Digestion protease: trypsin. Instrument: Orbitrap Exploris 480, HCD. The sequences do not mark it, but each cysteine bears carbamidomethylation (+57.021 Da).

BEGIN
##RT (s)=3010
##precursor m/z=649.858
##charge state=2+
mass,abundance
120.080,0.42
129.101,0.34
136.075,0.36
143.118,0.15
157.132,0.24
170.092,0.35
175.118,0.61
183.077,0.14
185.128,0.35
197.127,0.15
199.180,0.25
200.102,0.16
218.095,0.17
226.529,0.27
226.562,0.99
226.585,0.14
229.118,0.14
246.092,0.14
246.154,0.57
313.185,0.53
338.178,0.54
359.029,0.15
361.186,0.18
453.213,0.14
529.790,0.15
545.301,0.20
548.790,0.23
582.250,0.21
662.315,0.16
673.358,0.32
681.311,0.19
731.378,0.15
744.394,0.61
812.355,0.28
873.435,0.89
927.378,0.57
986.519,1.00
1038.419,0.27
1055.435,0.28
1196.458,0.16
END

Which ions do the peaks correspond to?
175.118  y1+
246.154  y2+
545.301  y5+
673.358  y6+
744.394  y7+
873.435  y8+
986.519  y9+
185.128  b2+
313.185  b3+
548.790  y10-H2O++
157.132  a2+
200.102  int AQ

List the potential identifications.
LAQLEAQLADAR
Match confidence: 0.99
Also possible: none found
Probably co-isolated: NMQDMVEDYR, 2+, precursor 650.77. Ions: y2+ 338.178, y4+ 582.250, y5+ 681.311, y6+ 812.355, y7+ 927.378, y8+ 1055.435